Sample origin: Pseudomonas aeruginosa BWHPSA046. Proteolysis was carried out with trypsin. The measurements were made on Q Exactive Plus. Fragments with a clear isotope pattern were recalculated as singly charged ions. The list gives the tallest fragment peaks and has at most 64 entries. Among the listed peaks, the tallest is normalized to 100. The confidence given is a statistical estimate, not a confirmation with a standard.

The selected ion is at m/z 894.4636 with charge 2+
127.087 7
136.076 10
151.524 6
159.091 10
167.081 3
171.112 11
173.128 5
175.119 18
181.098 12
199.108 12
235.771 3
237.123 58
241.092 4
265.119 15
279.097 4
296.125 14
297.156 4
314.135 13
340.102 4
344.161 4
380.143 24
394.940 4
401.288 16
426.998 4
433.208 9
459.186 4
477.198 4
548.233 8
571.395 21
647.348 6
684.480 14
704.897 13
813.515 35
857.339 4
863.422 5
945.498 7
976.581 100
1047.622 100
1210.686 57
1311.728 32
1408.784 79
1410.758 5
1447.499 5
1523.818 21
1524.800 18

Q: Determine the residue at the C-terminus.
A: Arginine (R)

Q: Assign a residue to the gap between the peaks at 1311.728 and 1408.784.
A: The step is 97.056; proline (P) has residue mass 97.053 and matches it.

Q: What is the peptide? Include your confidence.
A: TYDPTYAYELAVIIR (confidence 0.99)

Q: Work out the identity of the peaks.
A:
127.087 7 none
136.076 10 Y immonium
151.524 6 none
159.091 10 none
167.081 3 none
171.112 11 int AV
173.128 5 none
175.119 18 y1
181.098 12 int PT-H2O
199.108 12 int PT
235.771 3 none
237.123 58 a2
241.092 4 none
265.119 15 b2
279.097 4 int YD
296.125 14 int DPT-H2O
297.156 4 none
314.135 13 int DPT
340.102 4 none
344.161 4 none
380.143 24 b3
394.940 4 none
401.288 16 y3
426.998 4 none
433.208 9 int PTYA
459.186 4 b4-H2O
477.198 4 b4
548.233 8 none
571.395 21 y5
647.348 6 none
684.480 14 y6
704.897 13 y12^2+
813.515 35 y7
857.339 4 none
863.422 5 none
945.498 7 none
976.581 100 y8
1047.622 100 y9
1210.686 57 y10
1311.728 32 y11
1408.784 79 y12
1410.758 5 none
1447.499 5 none
1523.818 21 y13
1524.800 18 none

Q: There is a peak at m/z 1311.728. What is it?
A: m/z 1311.728: y11, the last 11 residues (TYAYELAVIIR), charge 1+.

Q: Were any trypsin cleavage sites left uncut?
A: The peptide contains none.